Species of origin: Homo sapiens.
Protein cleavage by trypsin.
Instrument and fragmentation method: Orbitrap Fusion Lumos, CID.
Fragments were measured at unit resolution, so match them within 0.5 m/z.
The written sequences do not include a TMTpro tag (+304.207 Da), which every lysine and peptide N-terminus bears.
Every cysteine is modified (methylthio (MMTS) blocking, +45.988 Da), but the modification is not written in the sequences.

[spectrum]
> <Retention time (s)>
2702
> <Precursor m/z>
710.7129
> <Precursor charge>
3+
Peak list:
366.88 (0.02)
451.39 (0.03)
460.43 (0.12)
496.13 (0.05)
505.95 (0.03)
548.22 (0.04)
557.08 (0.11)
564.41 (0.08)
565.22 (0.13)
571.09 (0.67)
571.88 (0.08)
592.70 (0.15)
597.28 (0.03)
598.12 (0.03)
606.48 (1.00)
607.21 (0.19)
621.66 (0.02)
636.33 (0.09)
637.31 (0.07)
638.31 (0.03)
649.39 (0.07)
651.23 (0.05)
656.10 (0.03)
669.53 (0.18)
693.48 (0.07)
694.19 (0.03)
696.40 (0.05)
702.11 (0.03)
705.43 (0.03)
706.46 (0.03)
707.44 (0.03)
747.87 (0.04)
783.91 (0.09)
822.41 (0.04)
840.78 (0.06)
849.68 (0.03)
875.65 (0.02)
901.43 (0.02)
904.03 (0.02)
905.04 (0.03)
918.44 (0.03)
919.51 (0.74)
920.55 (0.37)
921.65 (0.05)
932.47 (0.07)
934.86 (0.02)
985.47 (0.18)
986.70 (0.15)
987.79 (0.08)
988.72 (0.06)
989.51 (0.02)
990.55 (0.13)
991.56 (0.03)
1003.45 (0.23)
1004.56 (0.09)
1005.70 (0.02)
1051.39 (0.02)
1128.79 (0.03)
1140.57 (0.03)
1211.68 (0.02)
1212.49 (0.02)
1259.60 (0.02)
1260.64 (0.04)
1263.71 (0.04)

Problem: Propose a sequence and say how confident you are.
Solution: ETNPWAHAPDAANK (0.99)

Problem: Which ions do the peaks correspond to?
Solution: b8++ = 606.48 | y6 = 919.51 | b7++ = 571.09 | y6 isotope = 920.55 | b6 = 1003.45 | b6-H2O = 985.47 | y7 = 990.55 | y2 = 565.22 | y6++ = 460.43 | b6 isotope = 1004.56 | y3 = 636.33 | y8++ = 564.41 | b3 = 649.39 | b5 = 932.47 | y5 = 822.41 | b11++ = 747.87 | b7 = 1140.57 | y7 isotope = 991.56 | y1 = 451.39 | b8 = 1211.68

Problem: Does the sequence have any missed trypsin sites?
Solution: Missed sites: 0.

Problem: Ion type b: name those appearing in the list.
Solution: b3, b5, b6, b7, b8 and b11.

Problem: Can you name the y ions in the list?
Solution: y1, y2, y3, y5, y6, y7 and y8.

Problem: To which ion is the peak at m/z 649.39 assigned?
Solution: Peak m/z 649.39 -> b3: the first 3 residues (ETN), charge 1+.